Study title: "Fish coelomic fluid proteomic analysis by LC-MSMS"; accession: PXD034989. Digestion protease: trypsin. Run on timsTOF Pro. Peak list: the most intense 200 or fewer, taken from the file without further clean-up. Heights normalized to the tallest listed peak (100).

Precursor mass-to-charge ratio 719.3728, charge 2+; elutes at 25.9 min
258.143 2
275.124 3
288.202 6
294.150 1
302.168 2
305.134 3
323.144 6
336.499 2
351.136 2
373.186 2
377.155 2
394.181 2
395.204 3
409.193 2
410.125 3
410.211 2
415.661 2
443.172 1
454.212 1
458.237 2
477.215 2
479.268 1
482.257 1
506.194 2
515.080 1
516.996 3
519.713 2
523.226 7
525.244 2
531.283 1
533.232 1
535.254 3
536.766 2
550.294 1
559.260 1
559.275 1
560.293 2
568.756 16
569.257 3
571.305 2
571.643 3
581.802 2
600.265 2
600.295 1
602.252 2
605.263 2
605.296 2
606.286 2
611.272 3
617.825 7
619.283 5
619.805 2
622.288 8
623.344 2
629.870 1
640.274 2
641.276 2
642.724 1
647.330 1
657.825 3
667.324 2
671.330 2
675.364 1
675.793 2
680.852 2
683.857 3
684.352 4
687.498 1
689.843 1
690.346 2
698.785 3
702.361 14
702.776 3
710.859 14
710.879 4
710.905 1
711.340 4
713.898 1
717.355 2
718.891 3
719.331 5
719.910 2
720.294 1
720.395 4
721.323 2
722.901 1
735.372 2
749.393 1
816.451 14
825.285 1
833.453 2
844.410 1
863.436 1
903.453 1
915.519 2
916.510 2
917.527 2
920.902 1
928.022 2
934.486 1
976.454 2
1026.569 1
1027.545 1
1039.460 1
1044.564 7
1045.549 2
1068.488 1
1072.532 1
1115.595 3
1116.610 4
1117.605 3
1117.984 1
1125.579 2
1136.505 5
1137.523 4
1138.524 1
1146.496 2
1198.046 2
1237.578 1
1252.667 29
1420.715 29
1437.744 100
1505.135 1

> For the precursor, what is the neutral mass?
It is 1436.731 Da, since (m/z − 1.00728) × 2 gives that value.

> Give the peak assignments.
[(288.202, "y2"), (816.451, "y7"), (915.519, "y8"), (1044.564, "y9"), (1115.595, "y10"), (1252.667, "y11"), (683.857, "y12^2"), (323.144, "b3"), (394.181, "b4"), (523.226, "b5"), (622.288, "b6"), (735.372, "b7"), (863.436, "b8"), (1026.569, "y9-18"), (1027.545, "y9-17"), (617.825, "y11-18^2"), (305.134, "b3-18"), (377.155, "b4-17"), (506.194, "b5-17"), (605.263, "b6-17"), (717.355, "b7-18"), (710.859, "p-17^2"), (1437.744, "p")]

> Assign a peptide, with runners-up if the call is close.
ANHAEVLQTGELR, confident, 99%